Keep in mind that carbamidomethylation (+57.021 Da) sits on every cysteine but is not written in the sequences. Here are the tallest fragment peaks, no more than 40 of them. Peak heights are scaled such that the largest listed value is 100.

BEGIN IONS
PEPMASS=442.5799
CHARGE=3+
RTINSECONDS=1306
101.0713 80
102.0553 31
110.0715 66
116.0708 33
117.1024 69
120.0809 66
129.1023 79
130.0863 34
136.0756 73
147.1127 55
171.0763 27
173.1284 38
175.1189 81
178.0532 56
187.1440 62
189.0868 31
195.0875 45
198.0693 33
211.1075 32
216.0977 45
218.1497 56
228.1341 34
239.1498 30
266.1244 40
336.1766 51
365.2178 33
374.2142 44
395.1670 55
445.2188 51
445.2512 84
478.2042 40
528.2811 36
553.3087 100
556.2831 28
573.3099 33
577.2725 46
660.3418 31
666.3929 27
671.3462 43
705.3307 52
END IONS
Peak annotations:
y1+: 175.1189
y3+: 374.2142
y4+: 445.2512
y5+: 573.3099
y6+: 660.3418
b5+: 553.3087
b6+: 666.3929
y5-NH3+: 556.2831
b2-NH3+: 239.1498
b2-NH3++: 120.0809
immonium Q: 101.0713
immonium E: 102.0553
Top candidate: VRPAELSQAAQR
Certainty: 99%
Molecular formula: C55H96N20O18; Monoisotopic mass: 1324.7211 Da; Cleavages seen: 6 of 11; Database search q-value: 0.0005; Precursor neutral mass: 1324.718 Da

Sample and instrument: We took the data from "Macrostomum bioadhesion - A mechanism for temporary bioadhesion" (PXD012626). The sample comes from Macrostomum lignano. Recorded for this sample: strain: DV1; material: adhesive footprints. Proteins were proteolysed with trypsin. MS instrument: Q Exactive | fragmentation: HCD.